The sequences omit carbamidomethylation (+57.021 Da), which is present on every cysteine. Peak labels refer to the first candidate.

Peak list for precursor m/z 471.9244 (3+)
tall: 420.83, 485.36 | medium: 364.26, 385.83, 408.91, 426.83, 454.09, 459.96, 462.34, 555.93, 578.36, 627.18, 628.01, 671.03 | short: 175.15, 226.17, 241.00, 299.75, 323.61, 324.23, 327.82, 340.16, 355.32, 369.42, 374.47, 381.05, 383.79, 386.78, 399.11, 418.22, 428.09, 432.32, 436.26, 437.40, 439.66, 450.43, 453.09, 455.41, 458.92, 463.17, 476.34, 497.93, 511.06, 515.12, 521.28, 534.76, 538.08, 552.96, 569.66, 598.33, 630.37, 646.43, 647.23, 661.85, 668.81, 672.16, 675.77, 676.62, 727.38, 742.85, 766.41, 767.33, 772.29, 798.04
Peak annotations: y1 +R at 175.15, y5 at 598.33, y6 +E at 727.38, y6 2+ at 364.26, y7 2+ +I at 420.83, y8 2+ +E at 485.36, y9 2+ +V at 534.76, y10 2+ +S at 578.36, b7 2+ at 408.91
First choice: EESVEIEPVVKR, probability 99%
PTMs: none
Elemental formula: C61H104N16O22
Calculated monoisotopic mass: 1412.7511 Da
Precursor error: +0.2 ppm
Intensity explained: 42%
Bonds covered: 7 of 11
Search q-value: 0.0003
From protein: Hyalurononglucosaminidase (Amuc_0052, B2ULA9)
Measured neutral mass: 1412.751 Da
Order taken from the database: P8-K11

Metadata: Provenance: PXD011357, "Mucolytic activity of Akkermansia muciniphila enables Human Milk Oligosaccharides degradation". The origin of the sample is Akkermansia muciniphila ATCC BAA-835. Recorded for this sample: strain: Muc T (ATCC BAA-835); material: cells; genotype: wild type; medium: basal medium with 0.5% purified mucin; time: 15 h. Proteins were subjected to digestion with trypsin. Instrument = LTQ Orbitrap; fragmentation = CID. Low-resolution MS/MS; allow 0.5 m/z on fragment masses.